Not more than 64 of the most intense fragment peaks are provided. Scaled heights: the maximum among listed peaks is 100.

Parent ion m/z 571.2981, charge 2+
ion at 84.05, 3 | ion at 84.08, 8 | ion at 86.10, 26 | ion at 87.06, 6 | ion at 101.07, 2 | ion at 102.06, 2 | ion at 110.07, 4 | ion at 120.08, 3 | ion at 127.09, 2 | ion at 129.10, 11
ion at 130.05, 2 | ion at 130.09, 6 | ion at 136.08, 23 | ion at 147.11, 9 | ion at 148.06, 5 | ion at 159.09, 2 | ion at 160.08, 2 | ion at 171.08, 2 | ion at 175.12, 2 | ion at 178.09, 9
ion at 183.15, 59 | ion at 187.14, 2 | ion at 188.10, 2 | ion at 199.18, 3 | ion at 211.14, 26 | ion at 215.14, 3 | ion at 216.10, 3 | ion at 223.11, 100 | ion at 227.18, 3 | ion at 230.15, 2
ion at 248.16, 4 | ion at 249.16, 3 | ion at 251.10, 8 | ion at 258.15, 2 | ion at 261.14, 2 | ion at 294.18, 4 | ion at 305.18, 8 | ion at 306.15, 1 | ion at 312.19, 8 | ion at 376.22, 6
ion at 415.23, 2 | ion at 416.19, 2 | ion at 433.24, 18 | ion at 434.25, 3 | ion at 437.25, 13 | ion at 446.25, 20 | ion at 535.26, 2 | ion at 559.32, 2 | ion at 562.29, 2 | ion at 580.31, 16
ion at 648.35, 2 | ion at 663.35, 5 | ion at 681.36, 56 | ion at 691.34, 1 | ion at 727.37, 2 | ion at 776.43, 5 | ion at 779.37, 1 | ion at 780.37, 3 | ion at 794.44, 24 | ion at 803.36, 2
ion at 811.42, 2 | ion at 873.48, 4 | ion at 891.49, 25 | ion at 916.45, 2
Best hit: SYPLTFGAGTK (99%)
PTMs: none | Precursor mass error: +0.1 ppm | Share of listed intensity explained: 86% | Residues the ladder does not order: S1-Y2
Assignments:
mz,ion
84.08,imm K-17
86.10,imm L/I
120.08,imm F
129.10,y1-18
130.09,y1-17
136.08,imm Y
147.11,y1
183.15,internal-PL-28
187.14,internal-LT-28
211.14,internal-PL
215.14,internal-LT
223.11,a2
230.15,y2-18
248.16,y2
251.10,b2
294.18,internal-PLT-18
305.18,y3
306.15,internal-TFG
312.19,internal-PLT
376.22,y4
415.23,y5-18
433.24,y5
437.25,y9-18^2+
446.25,y9^2+
562.29,b5
580.31,y6
663.35,y7-18
681.36,y7
691.34,b6-18
776.43,y8-18
794.44,y8
873.48,y9-18
891.49,y9

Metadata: Peptides were produced with trypsin as the protease. Acquisition: HCD on Q Exactive HF.